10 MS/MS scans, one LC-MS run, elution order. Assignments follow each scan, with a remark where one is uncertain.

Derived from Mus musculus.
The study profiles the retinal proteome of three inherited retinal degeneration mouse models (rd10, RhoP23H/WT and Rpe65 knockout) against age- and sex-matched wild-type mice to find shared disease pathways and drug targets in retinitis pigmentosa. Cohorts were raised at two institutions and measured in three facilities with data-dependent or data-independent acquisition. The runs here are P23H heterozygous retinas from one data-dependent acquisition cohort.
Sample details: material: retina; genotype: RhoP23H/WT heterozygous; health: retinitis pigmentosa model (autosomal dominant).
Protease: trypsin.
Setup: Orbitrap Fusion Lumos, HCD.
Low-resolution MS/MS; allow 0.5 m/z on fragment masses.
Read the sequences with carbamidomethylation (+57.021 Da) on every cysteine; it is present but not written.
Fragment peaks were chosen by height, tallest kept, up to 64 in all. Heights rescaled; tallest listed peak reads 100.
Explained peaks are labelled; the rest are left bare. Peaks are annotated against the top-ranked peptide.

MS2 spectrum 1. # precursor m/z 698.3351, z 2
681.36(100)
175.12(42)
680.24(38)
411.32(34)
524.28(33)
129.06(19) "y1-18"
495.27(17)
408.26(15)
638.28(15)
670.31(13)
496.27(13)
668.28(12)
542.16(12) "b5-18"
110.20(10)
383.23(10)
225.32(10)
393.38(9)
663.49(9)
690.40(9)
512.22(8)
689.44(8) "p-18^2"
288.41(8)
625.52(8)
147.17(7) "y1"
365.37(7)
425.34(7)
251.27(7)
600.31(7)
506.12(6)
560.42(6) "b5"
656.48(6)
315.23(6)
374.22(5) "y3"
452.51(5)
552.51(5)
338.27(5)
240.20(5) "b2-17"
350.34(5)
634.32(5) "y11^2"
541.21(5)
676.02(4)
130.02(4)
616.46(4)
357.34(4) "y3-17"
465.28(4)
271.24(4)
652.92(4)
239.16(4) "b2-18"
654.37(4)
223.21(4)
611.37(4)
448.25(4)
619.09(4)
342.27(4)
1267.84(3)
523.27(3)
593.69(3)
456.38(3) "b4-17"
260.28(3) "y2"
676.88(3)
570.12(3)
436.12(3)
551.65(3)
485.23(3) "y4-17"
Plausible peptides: {"KQESSCSSQNIK": "90%"}
Mods: only the fixed ones
Elemental formula: C54H94N18O23S
Precursor mass error: +6.9 ppm
Backbone bonds with an ion: 5 of 11
From protein: DCC-interacting protein 13-beta (Appl2, Q8K3G9)

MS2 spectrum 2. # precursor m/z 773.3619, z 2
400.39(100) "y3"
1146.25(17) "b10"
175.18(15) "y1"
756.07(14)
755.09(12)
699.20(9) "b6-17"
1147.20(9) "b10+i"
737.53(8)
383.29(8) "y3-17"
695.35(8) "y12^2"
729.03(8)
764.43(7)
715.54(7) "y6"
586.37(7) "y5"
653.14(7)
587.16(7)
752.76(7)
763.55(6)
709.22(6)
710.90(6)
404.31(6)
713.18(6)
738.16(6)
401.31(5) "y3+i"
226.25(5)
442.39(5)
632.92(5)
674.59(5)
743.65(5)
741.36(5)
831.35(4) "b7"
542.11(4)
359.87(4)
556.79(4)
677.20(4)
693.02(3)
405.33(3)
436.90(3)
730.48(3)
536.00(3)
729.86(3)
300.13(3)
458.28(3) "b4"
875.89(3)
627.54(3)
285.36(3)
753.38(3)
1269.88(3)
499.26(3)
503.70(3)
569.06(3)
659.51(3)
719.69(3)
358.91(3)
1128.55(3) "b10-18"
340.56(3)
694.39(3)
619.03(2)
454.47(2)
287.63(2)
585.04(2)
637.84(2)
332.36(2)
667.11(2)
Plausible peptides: {"RTAEEEDEADPKR": "99%"}
Mods: none
Elemental formula: C61H100N20O27
Precursor mass error: +1.7 ppm
Backbone bonds with an ion: 6 of 12
From protein: Parathymosin (Ptms, Q9D0J8)

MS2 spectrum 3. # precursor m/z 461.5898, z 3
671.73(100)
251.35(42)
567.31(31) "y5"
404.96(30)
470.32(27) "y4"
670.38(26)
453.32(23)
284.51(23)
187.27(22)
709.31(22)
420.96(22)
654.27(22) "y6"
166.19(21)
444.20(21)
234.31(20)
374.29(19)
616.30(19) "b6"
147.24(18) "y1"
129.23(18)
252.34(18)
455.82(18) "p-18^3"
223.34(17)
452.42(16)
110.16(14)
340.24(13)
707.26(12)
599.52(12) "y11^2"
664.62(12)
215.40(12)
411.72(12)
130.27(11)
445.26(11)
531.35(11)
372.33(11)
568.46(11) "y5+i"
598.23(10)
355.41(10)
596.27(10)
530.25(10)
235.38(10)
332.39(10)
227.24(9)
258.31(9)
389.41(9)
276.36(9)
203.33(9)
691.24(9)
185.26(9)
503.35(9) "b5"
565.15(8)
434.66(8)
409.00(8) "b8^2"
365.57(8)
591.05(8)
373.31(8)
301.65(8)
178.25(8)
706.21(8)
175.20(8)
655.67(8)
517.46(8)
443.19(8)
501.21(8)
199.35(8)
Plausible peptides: {"GKSETILSPPPEK": "99%"}
Mods: none
Elemental formula: C61H103N15O21
Precursor mass error: +1.6 ppm
Backbone bonds with an ion: 7 of 12
From protein: Core histone macro-H2A.2 (Macroh2a2, Q8CCK0)

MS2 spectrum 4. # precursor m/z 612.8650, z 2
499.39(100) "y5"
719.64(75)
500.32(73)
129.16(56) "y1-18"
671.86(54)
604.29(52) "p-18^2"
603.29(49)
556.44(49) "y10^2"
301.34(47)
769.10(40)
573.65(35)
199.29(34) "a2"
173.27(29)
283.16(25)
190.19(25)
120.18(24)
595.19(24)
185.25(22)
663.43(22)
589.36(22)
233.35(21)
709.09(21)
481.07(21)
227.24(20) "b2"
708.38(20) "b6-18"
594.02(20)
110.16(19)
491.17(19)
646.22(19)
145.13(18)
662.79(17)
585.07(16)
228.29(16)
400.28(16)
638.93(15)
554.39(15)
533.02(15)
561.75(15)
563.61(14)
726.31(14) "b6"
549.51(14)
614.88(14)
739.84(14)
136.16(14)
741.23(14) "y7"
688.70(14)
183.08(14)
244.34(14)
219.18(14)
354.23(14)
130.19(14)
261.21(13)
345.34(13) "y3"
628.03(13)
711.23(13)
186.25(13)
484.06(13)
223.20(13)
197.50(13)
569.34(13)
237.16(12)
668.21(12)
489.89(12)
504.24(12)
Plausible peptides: {"ILKEELPGPTK": "95%"}
Mods: none
Elemental formula: C56H97N13O17
Precursor mass error: +2.4 ppm
Backbone bonds with an ion: 5 of 10
From protein: Rod cGMP-specific 3',5'-cyclic phosphodiesterase subunit beta (Pde6b, P23440)

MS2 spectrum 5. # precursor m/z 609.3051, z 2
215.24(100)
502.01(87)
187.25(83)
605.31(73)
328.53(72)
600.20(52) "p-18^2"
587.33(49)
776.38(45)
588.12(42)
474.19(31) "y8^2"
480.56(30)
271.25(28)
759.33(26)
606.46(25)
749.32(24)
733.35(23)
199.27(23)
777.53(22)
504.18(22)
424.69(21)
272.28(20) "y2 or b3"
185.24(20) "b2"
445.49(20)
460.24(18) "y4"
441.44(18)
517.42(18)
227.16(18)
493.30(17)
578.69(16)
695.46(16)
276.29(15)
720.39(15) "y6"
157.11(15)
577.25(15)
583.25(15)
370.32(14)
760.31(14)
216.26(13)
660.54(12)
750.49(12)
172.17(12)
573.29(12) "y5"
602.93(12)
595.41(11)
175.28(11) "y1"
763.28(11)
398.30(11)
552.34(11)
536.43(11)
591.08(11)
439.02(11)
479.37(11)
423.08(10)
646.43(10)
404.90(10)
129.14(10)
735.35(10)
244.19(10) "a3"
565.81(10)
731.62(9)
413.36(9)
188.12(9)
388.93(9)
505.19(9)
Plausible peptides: {"SPSPEFIGMPR": "90%"}
Mods: none
Elemental formula: C54H84N14O16S
Precursor mass error: +3.8 ppm
Backbone bonds with an ion: 6 of 10
From protein: Glutamate carboxypeptidase 2 (Folh1, O35409)

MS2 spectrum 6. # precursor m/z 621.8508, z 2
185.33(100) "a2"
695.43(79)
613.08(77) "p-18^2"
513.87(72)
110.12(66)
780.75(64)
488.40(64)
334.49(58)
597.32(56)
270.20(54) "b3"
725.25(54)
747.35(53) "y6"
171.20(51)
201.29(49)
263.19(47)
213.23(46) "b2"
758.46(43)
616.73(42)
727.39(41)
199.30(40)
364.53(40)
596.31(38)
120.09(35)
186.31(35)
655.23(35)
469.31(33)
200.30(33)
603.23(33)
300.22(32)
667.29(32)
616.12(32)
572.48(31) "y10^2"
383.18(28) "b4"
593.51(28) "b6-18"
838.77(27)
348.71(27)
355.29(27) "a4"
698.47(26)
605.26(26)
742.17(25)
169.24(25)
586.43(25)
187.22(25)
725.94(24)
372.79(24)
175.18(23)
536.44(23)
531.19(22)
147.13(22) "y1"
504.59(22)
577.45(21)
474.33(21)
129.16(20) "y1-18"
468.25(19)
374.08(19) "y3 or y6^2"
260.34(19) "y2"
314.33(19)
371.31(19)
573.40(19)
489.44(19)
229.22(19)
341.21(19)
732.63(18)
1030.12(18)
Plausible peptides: {"VLGLLDEENIK": "99%"}
Mods: none
Elemental formula: C55H95N13O19
Precursor mass error: +0.3 ppm
Backbone bonds with an ion: 7 of 10
From protein: ABC-type organic anion transporter ABCA8B (Abca8b, Q8K440)

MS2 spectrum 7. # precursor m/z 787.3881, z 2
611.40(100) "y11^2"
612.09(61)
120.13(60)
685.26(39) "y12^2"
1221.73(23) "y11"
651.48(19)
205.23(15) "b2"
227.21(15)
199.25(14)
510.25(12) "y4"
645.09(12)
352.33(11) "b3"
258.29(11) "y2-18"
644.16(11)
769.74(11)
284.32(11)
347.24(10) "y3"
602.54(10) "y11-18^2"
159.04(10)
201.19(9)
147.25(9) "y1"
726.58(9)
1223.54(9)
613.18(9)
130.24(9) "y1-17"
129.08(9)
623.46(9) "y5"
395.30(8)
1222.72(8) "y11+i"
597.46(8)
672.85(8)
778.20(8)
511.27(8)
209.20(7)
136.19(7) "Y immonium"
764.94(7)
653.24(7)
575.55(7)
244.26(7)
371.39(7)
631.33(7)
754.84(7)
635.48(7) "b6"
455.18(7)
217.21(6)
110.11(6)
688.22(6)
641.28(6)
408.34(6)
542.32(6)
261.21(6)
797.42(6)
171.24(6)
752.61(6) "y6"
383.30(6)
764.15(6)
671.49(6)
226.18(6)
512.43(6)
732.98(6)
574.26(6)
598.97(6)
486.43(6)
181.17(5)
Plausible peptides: {"FGFPEGSVELYAEK picked at isotope +1": "90%"}
Mods: none
Elemental formula: C74H105N15O23
Backbone bonds with an ion: 8 of 13

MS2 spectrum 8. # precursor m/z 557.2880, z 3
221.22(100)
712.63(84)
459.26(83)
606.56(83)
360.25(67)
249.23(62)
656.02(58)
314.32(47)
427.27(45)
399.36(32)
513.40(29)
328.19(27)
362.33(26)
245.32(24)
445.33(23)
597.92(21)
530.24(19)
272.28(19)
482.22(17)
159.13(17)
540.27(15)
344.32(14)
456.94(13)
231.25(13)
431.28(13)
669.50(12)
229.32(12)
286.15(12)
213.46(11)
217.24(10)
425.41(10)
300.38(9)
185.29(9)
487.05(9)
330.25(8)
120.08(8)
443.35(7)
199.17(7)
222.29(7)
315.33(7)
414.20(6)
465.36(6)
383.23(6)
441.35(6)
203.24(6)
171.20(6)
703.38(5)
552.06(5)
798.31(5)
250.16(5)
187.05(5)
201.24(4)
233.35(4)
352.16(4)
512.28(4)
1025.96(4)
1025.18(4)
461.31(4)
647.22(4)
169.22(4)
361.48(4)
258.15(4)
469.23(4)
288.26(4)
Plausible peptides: unidentified

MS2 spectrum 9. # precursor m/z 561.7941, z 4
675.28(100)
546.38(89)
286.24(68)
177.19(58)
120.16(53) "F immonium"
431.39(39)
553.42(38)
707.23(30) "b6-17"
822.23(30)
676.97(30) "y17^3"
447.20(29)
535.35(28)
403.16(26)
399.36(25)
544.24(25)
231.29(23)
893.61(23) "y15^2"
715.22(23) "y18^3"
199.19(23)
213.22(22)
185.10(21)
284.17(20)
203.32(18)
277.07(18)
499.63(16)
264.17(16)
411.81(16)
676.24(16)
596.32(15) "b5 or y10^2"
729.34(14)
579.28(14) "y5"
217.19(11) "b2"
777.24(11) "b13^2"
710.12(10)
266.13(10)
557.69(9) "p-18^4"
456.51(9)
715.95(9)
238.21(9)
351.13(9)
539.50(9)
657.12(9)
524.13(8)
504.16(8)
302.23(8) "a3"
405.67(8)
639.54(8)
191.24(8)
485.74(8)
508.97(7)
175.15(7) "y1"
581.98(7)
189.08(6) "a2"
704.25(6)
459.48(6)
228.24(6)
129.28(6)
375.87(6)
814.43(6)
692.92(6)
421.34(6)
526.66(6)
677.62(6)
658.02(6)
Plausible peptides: {"TDLEHQIESLKEELGFLSR": "98%"}
Mods: none
Elemental formula: C98H158N26O34
Precursor mass error: +1.7 ppm
Backbone bonds with an ion: 6 of 18
From protein: Phakinin (Bfsp2, Q6NVD9)

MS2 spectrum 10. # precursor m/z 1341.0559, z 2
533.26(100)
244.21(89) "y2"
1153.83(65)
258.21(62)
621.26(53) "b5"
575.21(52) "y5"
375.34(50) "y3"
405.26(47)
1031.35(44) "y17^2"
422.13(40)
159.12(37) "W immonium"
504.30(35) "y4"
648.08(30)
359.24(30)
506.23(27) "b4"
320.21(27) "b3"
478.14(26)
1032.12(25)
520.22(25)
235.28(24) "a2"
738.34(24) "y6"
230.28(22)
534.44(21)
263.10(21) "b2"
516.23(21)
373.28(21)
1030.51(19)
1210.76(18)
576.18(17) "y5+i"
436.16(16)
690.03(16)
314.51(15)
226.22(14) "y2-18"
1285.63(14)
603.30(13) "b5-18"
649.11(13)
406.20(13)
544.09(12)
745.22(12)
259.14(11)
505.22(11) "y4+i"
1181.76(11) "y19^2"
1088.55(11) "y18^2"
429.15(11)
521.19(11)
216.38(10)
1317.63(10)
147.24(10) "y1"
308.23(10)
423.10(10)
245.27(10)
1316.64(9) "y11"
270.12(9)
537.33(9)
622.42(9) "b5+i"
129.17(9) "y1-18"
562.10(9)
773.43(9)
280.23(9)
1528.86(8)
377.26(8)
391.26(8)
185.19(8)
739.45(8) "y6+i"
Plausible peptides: {"DFGWDPCFQPDGYEQTYAEMPK": "99%"}
Mods: only the fixed ones
Elemental formula: C121H161N27O39S2
Precursor mass error: +3.2 ppm
Backbone bonds with an ion: 11 of 21
From protein: Inosine triphosphate pyrophosphatase (Itpa, Q9D892)